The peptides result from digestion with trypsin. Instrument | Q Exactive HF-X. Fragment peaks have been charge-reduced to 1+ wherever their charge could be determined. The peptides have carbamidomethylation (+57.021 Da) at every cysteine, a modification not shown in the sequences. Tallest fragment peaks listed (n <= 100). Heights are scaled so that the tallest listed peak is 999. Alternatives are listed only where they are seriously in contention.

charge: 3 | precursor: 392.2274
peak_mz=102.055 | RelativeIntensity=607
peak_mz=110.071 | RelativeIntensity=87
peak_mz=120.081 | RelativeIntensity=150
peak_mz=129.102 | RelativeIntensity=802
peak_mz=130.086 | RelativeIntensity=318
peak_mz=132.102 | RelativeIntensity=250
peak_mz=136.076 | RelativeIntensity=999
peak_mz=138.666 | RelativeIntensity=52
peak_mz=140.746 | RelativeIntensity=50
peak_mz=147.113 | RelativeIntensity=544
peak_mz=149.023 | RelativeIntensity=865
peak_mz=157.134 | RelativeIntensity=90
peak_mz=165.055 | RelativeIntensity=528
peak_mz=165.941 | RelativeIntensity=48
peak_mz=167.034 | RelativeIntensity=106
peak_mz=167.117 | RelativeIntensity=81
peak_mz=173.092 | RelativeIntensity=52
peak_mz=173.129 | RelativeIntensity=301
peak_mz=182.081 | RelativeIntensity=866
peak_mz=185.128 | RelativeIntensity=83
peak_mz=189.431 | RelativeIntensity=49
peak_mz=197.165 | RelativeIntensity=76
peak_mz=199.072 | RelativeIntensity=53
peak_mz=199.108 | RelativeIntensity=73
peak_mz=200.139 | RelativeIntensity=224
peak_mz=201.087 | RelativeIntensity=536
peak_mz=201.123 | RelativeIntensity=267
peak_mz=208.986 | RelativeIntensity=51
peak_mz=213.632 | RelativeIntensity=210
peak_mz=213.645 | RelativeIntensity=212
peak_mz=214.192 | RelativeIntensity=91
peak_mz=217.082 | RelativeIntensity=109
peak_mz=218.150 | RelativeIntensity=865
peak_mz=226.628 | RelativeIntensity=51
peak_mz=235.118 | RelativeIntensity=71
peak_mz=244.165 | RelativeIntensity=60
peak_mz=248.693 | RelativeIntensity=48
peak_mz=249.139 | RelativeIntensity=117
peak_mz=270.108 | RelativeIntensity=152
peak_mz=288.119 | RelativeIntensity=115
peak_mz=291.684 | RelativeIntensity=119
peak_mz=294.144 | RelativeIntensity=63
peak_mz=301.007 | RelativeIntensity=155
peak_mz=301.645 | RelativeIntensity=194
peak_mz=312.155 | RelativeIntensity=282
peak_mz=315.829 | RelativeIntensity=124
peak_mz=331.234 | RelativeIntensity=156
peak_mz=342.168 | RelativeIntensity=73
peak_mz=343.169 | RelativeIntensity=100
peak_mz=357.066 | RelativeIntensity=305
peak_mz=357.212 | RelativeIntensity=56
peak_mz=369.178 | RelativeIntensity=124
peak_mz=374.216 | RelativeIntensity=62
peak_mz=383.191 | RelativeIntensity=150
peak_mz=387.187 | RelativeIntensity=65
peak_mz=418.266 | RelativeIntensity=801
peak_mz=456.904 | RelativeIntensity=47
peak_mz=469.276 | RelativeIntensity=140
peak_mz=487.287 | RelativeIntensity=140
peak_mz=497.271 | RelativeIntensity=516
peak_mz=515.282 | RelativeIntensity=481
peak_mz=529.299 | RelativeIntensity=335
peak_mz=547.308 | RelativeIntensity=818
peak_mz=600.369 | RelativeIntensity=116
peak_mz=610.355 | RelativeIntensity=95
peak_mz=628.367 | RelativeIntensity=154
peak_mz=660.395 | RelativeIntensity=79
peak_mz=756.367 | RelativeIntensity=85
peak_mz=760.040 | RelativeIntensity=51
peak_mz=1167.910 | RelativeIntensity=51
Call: KLDGTLESLAK
ID confidence: 99%
Modifications: none; Formula: C51H91N13O18; Theoretical neutral mass: 1173.6605 Da; Mass error: -0.1 ppm; Matched intensity: 48%; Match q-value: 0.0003
Peaks accounted for: immonium E at 102.06 | y1-H2O at 129.10 | y1-NH3 at 130.09 | y1 at 147.11 | b4-NH3²⁺ at 199.11 | y2-H2O at 200.14 | y2-NH3 at 201.12 | a2 at 214.19 | y2 at 218.15 | b5-H2O²⁺ at 249.14 | y3 at 331.23 | b3 at 357.21 | internal LDGT at 387.19 | y4 at 418.27 | a5 at 487.29 | b5-H2O at 497.27 | b5 at 515.28 | y5-H2O at 529.30 | y5 at 547.31 | a6 at 600.37 | b6-H2O at 610.36 | b6 at 628.37 | y6 at 660.40